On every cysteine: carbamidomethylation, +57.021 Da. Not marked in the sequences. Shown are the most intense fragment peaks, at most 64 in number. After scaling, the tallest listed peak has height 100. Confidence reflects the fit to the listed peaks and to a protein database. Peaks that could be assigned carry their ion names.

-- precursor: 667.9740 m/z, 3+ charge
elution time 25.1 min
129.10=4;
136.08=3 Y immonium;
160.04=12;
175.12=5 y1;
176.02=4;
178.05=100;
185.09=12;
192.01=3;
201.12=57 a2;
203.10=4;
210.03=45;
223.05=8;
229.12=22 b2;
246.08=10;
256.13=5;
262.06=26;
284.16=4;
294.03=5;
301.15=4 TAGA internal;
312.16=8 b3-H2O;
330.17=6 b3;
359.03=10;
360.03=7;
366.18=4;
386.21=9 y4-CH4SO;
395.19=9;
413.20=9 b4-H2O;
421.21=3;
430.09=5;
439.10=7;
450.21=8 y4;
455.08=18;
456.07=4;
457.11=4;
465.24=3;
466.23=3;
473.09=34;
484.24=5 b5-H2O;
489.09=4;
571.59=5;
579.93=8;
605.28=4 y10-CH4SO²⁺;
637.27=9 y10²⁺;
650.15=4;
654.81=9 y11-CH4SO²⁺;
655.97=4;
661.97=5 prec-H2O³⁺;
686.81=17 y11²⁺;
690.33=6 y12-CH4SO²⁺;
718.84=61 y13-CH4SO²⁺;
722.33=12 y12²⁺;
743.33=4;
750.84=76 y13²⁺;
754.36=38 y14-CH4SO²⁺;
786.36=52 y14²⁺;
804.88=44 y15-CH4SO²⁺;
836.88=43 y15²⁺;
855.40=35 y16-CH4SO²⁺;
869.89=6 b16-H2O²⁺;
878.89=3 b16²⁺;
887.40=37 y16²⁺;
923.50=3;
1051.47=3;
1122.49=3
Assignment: DLTTAGAVTQCYRDM(ox)GAR
Reliability: 0.99
Modifications: oxidation on M15 | Molecular formula: C80H132N26O30S2 | Mass error: -2.1 ppm | Matched intensity: 60% | Bond coverage: 10 of 17 | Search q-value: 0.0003 | Measured neutral mass: 2000.900 Da

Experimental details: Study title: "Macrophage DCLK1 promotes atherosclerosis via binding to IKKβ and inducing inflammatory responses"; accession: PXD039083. The sample was obtained from Homo sapiens. Sample details: strain: HEK293T; material: cell lysate immunoprecipitate; genotype: Flag-DCLK1 overexpression; extract: co-immunoprecipitation. The protein sample was treated with trypsin for digestion. Tandem mass spectra were obtained on Q Exactive Plus by means of HCD fragmentation.